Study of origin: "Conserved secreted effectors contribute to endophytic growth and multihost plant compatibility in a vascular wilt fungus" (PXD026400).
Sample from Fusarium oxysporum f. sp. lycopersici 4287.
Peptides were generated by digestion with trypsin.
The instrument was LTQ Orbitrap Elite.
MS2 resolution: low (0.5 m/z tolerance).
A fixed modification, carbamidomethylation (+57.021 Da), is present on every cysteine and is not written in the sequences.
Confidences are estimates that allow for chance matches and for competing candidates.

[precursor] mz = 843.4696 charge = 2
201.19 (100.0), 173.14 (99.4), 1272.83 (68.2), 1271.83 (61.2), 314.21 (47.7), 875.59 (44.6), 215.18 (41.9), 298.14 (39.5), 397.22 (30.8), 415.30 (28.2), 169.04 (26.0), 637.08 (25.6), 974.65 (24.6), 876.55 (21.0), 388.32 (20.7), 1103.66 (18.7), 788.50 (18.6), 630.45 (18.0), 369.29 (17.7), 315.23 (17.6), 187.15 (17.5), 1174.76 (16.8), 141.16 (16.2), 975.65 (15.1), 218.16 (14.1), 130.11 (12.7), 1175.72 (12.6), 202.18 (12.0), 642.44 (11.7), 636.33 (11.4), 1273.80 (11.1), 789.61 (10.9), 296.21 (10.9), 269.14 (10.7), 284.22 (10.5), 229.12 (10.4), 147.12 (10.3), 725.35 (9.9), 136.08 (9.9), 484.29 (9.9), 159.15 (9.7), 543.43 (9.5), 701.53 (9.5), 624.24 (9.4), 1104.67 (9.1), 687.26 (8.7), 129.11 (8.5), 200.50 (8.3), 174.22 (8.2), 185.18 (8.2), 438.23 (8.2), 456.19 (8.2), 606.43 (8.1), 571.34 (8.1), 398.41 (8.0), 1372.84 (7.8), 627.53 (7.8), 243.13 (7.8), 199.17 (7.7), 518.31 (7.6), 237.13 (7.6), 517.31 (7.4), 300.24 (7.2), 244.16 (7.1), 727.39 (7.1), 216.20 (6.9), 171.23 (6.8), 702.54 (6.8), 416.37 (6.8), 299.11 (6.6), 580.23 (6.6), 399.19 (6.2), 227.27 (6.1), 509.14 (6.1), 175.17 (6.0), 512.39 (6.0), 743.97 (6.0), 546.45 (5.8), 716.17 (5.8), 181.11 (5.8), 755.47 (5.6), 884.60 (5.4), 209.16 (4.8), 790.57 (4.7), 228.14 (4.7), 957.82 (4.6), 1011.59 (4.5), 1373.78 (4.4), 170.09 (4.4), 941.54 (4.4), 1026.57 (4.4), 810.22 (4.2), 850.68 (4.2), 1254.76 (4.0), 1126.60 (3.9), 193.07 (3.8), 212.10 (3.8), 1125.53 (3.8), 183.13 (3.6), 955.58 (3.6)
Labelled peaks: 129.11 -> y1-H2O; 130.11 -> y1-NH3; 147.12 -> y1; 173.14 -> a2; 183.13 -> b2-H2O; 201.19 -> b2; 218.16 -> y2; 296.21 -> b3-H2O; 314.21 -> b3; 388.32 -> y4; 397.22 -> b4-H2O; 398.41 -> b4-H2O M+1; 415.30 -> b4; 416.37 -> b4 M+1; 438.23 -> y9++; 484.29 -> a5; 512.39 -> b5; 517.31 -> y5; 630.45 -> y6; 636.33 -> y13++; 701.53 -> y7; 788.50 -> y8; 789.61 -> y8 M+1; 875.59 -> y9; 876.55 -> y9 M+1; 974.65 -> y10; 975.65 -> y10 M+1; 1103.66 -> y11; 1104.67 -> y11 M+1; 1174.76 -> y12; 1175.72 -> y12 M+1; 1254.76 -> y13-NH3; 1271.83 -> y13; 1372.84 -> y14; 1373.78 -> y14 M+1
Candidates:
- SILTPAEVSSALEGLAK, firm
Modifications: none | Formula: C74H128N18O26 | Explained intensity: 53% | Cleavages seen: 14 of 16 | Observed mass: 1684.925 Da